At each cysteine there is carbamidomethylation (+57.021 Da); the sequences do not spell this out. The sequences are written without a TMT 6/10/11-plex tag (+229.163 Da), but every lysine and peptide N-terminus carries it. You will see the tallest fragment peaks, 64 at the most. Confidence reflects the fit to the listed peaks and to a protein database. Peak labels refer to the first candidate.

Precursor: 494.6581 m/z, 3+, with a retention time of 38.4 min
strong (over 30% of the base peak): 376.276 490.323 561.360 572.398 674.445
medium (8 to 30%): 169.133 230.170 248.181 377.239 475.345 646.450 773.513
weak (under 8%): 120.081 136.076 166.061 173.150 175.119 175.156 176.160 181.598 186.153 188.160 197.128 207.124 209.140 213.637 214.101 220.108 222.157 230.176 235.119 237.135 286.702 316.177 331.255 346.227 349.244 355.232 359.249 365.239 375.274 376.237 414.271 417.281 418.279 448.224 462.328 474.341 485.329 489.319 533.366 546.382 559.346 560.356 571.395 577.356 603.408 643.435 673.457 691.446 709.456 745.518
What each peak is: {"imm. F": 120.08, "int PV-CO": 169.13, "int PV": 197.13, "int HP-CO": 207.12, "int VH-CO": 209.14, "whole tag": 230.17, "int HP": 235.12, "int VH": 237.14, "y3++": 286.70, "a1": 349.24, "y4++": 355.23, "y1-NH3": 359.25, "y1": 376.28, "b1": 377.24, "a2": 462.33, "y2": 475.35, "b2": 490.32, "a3": 533.37, "b3": 561.36, "y3": 572.40, "a4": 646.45, "b4": 674.45, "y4-H2O": 691.45, "y4": 709.46, "a5": 745.52, "b5": 773.51}
Peptide: FLAIVHPVK [99%]
Modified residues: only the fixed ones; Elemental formula: C67[13C]8H122N14[15N]2O14; Calculated mass: 1480.9536 Da; Mass error: -0.7 ppm; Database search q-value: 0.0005; Observed mass: 1480.952 Da

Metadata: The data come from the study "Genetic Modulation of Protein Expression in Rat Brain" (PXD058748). This sample is of Rattus norvegicus origin. Recorded for this sample: material: whole brain. enzyme=trypsin. Instrument: Orbitrap Fusion, HCD.